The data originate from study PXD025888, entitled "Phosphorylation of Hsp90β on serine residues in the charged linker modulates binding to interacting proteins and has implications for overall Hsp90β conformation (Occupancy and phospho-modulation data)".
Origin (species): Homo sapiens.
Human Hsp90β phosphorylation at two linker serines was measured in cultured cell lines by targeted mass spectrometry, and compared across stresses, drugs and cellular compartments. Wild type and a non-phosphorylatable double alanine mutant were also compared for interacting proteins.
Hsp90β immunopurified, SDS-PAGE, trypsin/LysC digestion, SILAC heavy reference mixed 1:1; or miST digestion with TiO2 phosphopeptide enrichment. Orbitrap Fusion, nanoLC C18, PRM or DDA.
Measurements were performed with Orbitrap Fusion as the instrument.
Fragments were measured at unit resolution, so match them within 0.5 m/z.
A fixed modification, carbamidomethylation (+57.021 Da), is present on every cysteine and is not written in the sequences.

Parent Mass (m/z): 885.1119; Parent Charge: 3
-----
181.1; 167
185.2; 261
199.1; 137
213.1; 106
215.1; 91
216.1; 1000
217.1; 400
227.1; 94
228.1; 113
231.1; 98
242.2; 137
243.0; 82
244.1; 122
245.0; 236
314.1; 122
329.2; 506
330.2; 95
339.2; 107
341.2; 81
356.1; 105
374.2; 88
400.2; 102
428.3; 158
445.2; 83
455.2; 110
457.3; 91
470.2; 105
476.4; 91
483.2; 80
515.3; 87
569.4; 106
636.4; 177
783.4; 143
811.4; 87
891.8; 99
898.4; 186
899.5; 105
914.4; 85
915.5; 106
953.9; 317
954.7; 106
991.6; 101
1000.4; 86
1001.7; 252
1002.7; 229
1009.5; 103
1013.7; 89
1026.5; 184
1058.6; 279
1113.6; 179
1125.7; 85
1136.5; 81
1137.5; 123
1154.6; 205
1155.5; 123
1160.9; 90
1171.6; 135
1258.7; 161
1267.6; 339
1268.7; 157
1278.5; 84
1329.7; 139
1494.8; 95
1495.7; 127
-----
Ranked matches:
  SQIVMLEASAENILQQDFCHAIK(+8.01) [0.99]
Mods: a heavy SILAC label on K23 | Calculated mass: 2652.3131 Da | Precursor error: +0.3 ppm | Bond coverage: 14 of 22 | Source protein: Polyribonucleotide nucleotidyltransferase 1, mitochondrial (PNPT1, Q8TCS8) | Taxon: Homo sapiens | Order not fixed by the main ion series: S1-Q2, M5-L6, E7-A8, S9-E11, N12-I13, A21-K23
Peak labels: 216.1 b2 | 329.2 b3 | 1267.6 y10 | 1154.6 y9 | 898.4 y7 | 1026.5 y8 | 1113.6 y19 2+ | 636.4 y5 | 428.3 b4 | 1268.7 y10 M+1 | 783.4 y6 | 199.1 b2-NH3 | 1137.5 y9-NH3 | 1155.5 y9 M+1 | 339.2 y3 | 899.5 y7 M+1 | 1009.5 b18 2+ or y8-NH3 | 400.2 a4 | 991.6 y17 2+ | 891.8 y15 2+ | 1494.8 y12 | 476.4 y4 | 1136.5 y9-H2O